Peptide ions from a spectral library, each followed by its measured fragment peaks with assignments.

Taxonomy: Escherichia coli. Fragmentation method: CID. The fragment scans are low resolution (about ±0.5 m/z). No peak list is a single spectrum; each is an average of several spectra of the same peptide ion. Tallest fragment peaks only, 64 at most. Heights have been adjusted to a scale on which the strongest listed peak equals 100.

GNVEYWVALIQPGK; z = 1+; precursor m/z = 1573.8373
560.20,"14"
631.00,"18"
633.30,"10"
649.10,"8"
655.40,"14" = y6
726.50,"15" = y7
731.70,"10"
732.40,"12"
744.30,"10"
746.50,"12"
749.40,"10" = b6
762.20,"13"
803.20,"11"
825.40,"13" = y8
830.40,"13" = b7-H2O
831.20,"23"
843.30,"11"
845.30,"8"
848.30,"11" = b7
860.30,"9"
861.40,"10"
874.80,"16"
901.30,"15" = b8-H2O
902.50,"34"
915.60,"13"
916.50,"17"
917.10,"11"
919.50,"24" = b8
933.40,"15"
958.40,"10"
975.10,"9"
987.30,"20"
988.60,"10"
997.40,"14"
1001.50,"8"
1011.50,"8" = y9
1014.80,"36"
1015.30,"85"
1016.30,"24"
1029.60,"17"
1030.30,"10"
1032.30,"87" = b9
1033.40,"28" = b9 isotope
1046.30,"11"
1100.50,"14"
1101.50,"11"
1110.40,"10"
1111.10,"10"
1127.50,"36" = b10-H2O
1128.40,"67"
1129.50,"30"
1143.50,"8"
1145.50,"100" = b10
1146.50,"41" = b10 isotope
1157.30,"10"
1160.10,"10"
1174.70,"13" = y10
1255.50,"12" = b11-H2O
1256.60,"16"
1273.60,"25" = b11
1274.50,"21" = b11 isotope
1538.60,"8"
1556.20,"11"
1556.80,"13" = p-NH3
Assignment confidence: confident, 99%

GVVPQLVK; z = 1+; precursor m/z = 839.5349
321.20,"1"
322.20,"1"
325.30,"1"
339.20,"16"
340.30,"2"
341.30,"1"
356.20,"1"
359.30,"3"
369.20,"2"
381.10,"1"
410.30,"5"
421.20,"2"
438.30,"16"
439.30,"2"
456.30,"2"
467.30,"1"
468.30,"3"
469.20,"1"
470.40,"1"
478.30,"2"
480.20,"2"
481.30,"1"
487.40,"1"
492.30,"3"
495.30,"4"
497.40,"1"
520.30,"1"
537.30,"3"
549.40,"5"
550.30,"2"
559.30,"2"
566.40,"9" = a6
567.40,"3"
576.40,"3" = b6-H2O
577.40,"8"
578.30,"2"
579.20,"1"
584.40,"100" = y5
585.40,"17" = y5 isotope
591.50,"2"
594.40,"25" = b6
595.40,"4" = b6 isotope
648.40,"3"
658.50,"3"
665.40,"9" = a7
666.40,"2"
675.40,"6" = b7-H2O
676.40,"7"
677.40,"2"
683.40,"9" = y6
684.50,"3" = y6 isotope
693.40,"25" = b7
694.50,"5" = b7 isotope
795.50,"8"
796.50,"3"
803.30,"2"
804.60,"3"
805.50,"1"
821.40,"5"
822.50,"6"
823.50,"2"
Assignment confidence: confident, 99%